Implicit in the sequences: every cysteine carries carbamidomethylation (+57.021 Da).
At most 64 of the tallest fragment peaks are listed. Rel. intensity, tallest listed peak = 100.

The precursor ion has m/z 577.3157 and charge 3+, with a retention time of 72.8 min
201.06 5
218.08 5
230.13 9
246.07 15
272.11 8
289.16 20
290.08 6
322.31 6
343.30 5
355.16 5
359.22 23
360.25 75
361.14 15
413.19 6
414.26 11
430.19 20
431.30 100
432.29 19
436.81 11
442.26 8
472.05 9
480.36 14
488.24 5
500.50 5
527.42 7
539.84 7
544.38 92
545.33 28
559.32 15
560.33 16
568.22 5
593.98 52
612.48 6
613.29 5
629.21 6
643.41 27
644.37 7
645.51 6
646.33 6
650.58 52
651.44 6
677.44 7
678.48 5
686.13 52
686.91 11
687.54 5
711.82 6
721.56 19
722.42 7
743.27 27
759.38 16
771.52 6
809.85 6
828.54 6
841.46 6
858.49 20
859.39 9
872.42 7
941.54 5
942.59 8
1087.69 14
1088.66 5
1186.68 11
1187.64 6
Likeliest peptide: NMLASEIVTQVLAANR
Reliability: secure
Other candidates: none close
Molecular formula: C73H128N22O24S; Intensity explained: 82%; Backbone bonds with an ion: 12 of 15; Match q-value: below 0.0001; Observed mass: 1728.925 Da; Order not fixed by the main ion series: N1-M2, S5-E6, N15-R16
Annotation:
218.08  a2
246.07  b2
272.11  y2-NH3
289.16  y2
322.31  y6^2
343.30  y3-NH3
359.22  b3
360.25  y3
361.14  y3+i
414.26  y4-NH3
430.19  b4
431.30  y4
432.29  y4+i
436.81  y8^2
480.36  b9^2
527.42  y5-NH3
544.38  y5
545.33  y5+i
593.98  b11^2
629.21  b6-NH3
643.41  y6
644.37  y6+i
646.33  b6
650.58  b12^2
686.13  b13^2
721.56  b14^2
743.27  y14^2
759.38  b7
771.52  y7
841.46  b8-NH3
858.49  b8
859.39  b8+i
872.42  y8
941.54  b9-H2O
1087.69  b10
1088.66  b10+i
1186.68  b11
1187.64  b11+i

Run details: Material from Cutibacterium granulosum DSM 20700 was analysed. The proteins had been digested by trypsin. These are CID spectra acquired on Orbitrap Fusion Lumos. Fragment tolerance: 0.5 m/z.